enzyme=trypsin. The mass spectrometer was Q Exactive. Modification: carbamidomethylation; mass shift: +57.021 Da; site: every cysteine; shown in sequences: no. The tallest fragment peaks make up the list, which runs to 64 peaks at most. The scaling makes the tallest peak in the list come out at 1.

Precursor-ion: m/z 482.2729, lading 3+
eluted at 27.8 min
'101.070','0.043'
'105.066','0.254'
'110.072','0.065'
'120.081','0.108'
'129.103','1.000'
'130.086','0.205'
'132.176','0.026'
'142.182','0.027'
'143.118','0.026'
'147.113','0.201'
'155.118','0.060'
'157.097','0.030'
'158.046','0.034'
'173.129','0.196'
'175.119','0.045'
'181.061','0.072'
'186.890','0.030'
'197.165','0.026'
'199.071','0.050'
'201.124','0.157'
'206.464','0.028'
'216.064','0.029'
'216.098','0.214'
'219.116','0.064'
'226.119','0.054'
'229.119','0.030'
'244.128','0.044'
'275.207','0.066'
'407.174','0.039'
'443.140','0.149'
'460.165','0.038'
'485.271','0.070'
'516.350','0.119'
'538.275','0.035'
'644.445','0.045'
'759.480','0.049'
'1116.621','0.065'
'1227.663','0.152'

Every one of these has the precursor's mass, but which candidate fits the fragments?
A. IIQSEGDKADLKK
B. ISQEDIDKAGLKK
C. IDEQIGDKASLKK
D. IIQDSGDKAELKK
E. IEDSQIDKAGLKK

Best fit: B
Matched b and y fragment ions: 2 for A, 7 for B, 3 for C, 2 for D and 5 for E.

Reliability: 0.99
Interpreted peaks:
101.07 → imm. Q
129.10 → y_1-H2O
130.09 → y_1-NH3
147.11 → y_1
173.13 → a_2
201.12 → b_2
275.21 → y_2
460.17 → int. SQED
516.35 → y_5
644.45 → y_6
759.48 → y_7
1116.62 → y_10
1227.66 → y_11-NH3